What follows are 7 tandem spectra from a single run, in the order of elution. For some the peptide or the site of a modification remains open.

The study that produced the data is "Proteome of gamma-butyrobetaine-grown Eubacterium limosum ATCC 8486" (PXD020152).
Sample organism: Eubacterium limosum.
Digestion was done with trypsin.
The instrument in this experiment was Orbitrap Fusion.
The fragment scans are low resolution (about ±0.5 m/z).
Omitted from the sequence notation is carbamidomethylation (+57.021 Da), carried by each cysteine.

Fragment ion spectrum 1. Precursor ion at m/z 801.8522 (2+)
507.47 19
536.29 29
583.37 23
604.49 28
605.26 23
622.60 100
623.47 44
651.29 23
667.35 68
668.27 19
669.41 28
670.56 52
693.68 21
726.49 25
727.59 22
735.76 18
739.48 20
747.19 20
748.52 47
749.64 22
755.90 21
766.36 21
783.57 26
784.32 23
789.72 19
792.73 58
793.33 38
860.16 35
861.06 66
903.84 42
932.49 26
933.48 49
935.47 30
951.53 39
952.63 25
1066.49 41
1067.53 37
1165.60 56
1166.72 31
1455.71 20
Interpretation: DTGYVDGQVCSCLK selected as M+1, firm
Modified residues: only the fixed ones
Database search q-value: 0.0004
Peak labels: 507.47 is y4+, 667.35 is y5+, 766.36 is y6+, 951.53 is y8+, 1066.49 is y9+, 1165.60 is y10+, 583.37 is y10++, 693.68 is y12++, 536.29 is b5+, 651.29 is b6+, 935.47 is b9+, 1455.71 is b13+, 792.73 is prec-H2O++, 668.27 is y5+ isotope, 952.63 is y8+ isotope, 1166.72 is y10+ isotope

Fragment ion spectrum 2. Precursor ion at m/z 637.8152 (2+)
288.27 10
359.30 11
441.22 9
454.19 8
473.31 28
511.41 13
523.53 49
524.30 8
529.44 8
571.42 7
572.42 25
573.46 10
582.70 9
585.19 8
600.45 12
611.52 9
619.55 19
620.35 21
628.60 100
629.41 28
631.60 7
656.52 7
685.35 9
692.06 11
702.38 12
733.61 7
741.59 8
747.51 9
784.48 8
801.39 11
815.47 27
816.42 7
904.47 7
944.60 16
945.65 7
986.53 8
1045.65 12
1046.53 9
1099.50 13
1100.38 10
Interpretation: DLTENEVN[Deamidated]ALR, speculative; DLTENEVNALR selected as M+1, speculative; DLTEN[Deamidated]EVNALR, speculative
Peak labels under the best match: 288.27 is y2+, 359.30 is y3+, 473.31 is y8++, 1046.53 is y9+, 523.53 is y9++, 801.39 is b7+, 571.42 is y10-H2O++, 441.22 is b4-H2O+, 685.35 is b6-NH3+, 784.48 is b7-NH3+, 702.38 is y6+ or b6+, 628.60 is prec-H2O++

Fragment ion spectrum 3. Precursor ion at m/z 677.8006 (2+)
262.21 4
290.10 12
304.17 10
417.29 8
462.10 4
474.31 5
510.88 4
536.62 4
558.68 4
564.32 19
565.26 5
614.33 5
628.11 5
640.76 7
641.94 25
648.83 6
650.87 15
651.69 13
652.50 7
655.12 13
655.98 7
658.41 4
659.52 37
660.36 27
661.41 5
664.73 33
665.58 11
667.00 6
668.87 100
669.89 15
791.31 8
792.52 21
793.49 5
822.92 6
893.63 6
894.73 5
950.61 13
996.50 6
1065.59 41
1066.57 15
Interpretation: CEN[Deamidated]GTIDFIER, firm
Modified residues: deamidation on N3
Precursor mass error: -0.3 ppm
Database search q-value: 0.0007
Protein: Uncharacterized protein (B2M23_00660, A0AAC9QR19)
Location: 247-257
Peak labels: 304.17 is y2+, 417.29 is y3+, 564.32 is y4+, 792.52 is y6+, 893.63 is y7+, 950.61 is y8+, 1065.59 is y9+, 290.10 is b2+, 462.10 is b4+, 791.31 is b7+, 658.41 is b6-H2O+, 262.21 is a2+, 668.87 is prec-H2O++, 565.26 is y4+ isotope, 793.49 is y6+ isotope, 1066.57 is y9+ isotope

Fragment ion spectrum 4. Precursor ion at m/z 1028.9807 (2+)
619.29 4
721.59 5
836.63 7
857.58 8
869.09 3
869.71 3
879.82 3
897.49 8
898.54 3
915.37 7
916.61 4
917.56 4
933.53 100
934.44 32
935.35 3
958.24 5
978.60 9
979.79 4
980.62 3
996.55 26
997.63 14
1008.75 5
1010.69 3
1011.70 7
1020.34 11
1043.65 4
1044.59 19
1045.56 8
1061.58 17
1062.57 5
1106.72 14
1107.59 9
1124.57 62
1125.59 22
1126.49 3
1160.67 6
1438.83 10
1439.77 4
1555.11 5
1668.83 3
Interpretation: ITEFQDYVQPN[Deamidated]M[Oxidation]ALENK, tentative; ITEFQDYVQPNM[Oxidation]ALEN[Deamidated]K, speculative
The site of the modification is ambiguous.
Peak labels under the best match: 721.59 is y6+, 836.63 is y7+, 933.53 is y8+, 1061.58 is y9+, 1160.67 is y10+, 1438.83 is y12+, 857.58 is y14++, 619.29 is b5+, 897.49 is b7+, 996.55 is b8+, 1124.57 is b9+, 1043.65 is y9-H2O+, 1044.59 is y9-NH3+, 978.60 is b8-H2O+, 1106.72 is b9-H2O+, 1020.34 is prec-H2O++, 898.54 is b7+ isotope, 934.44 is y8+ isotope, 979.79 is b8-H2O+ isotope, 997.63 is b8+ isotope, 1045.56 is y9-NH3+ isotope, 1062.57 is y9+ isotope, 1125.59 is b9+ isotope, 1439.77 is y12+ isotope

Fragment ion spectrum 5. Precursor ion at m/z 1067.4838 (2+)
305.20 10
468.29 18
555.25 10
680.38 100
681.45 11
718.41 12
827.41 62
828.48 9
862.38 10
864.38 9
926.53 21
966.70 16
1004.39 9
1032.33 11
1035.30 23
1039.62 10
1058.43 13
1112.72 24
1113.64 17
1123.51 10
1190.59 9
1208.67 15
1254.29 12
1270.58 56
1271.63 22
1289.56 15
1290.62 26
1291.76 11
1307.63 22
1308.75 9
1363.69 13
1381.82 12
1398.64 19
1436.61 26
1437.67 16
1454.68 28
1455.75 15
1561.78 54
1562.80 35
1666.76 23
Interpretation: SN[Deamidated]GVDVYQGTGEVFPDYSAK, good
Modified residues: deamidation on N2
Precursor mass error: -0.4 ppm
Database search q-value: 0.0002
Peak labels: 305.20 is y3+, 468.29 is y4+, 680.38 is y6+, 827.41 is y7+, 926.53 is y8+, 1112.72 is y10+, 1270.58 is y12+, 1398.64 is y13+, 1561.78 is y14+, 966.70 is y18++, 864.38 is b8+, 1208.67 is b12+, 1307.63 is b13+, 1454.68 is b14+, 1666.76 is b16+, 555.25 is b6-H2O+, 718.41 is b7-H2O+, 1004.39 is b10-H2O+, 1190.59 is b12-H2O+, 1289.56 is b13-H2O+, 1290.62 is b13-NH3+, 1436.61 is b14-H2O+, 1058.43 is prec-H2O++, 681.45 is y6+ isotope, 828.48 is y7+ isotope, 1113.64 is y10+ isotope, 1271.63 is y12+ isotope, 1291.76 is b13-NH3+ isotope, 1308.75 is b13+ isotope, 1455.75 is b14+ isotope, 1562.80 is y14+ isotope

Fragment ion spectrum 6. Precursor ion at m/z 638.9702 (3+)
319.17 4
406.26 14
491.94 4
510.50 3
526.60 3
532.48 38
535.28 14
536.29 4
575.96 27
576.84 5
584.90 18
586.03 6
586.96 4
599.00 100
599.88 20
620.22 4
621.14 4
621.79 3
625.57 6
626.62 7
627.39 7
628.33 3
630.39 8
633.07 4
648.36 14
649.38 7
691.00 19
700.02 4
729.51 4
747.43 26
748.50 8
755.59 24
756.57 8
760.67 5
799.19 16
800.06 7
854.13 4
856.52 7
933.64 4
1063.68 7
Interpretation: AHPN[Deamidated]GEMIMSVVIESDGK, fair
Peak labels: 319.17 is y3+, 406.26 is y4+, 535.28 is y5+, 648.36 is y6+, 747.43 is y7+, 933.64 is y9+, 532.48 is y10++, 854.13 is y16++, 491.94 is b9++, 584.90 is b11++, 691.00 is b13++, 755.59 is b14++, 799.19 is b15++, 856.52 is b16++, 630.39 is y6-H2O+, 729.51 is y7-H2O+, 575.96 is b11-H2O++, 536.29 is y5+ isotope, 649.38 is y6+ isotope, 748.50 is y7+ isotope

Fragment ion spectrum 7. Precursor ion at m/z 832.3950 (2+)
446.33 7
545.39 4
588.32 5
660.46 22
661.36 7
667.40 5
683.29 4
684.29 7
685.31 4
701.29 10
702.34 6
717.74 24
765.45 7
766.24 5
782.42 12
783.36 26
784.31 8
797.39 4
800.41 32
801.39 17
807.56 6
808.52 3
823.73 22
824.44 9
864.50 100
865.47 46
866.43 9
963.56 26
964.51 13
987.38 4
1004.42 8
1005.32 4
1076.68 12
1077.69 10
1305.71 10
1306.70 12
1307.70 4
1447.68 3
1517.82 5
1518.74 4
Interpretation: DDQN[Deamidated]NLVGFDVDLAK, tentative; DDQNN[Deamidated]LVGFDVDLAK, tentative
The site of the modification is ambiguous.
Peak labels under the best match: 446.33 is y4+, 545.39 is y5+, 660.46 is y6+, 807.56 is y7+, 864.50 is y8+, 963.56 is y9+, 1076.68 is y10+, 1305.71 is y12+, 717.74 is y13++, 588.32 is b5+, 701.29 is b6+, 800.41 is b7+, 1004.42 is b9+, 1517.82 is b14+, 683.29 is b6-H2O+, 684.29 is b6-NH3+, 782.42 is b7-H2O+, 783.36 is b7-NH3+, 987.38 is b9-NH3+, 823.73 is prec-H2O++, 661.36 is y6+ isotope, 685.31 is b6-NH3+ isotope, 702.34 is b6+ isotope, 784.31 is b7-NH3+ isotope, 801.39 is b7+ isotope, 808.52 is y7+ isotope, 865.47 is y8+ isotope, 964.51 is y9+ isotope, 1005.32 is b9+ isotope, 1077.69 is y10+ isotope, 1518.74 is b14+ isotope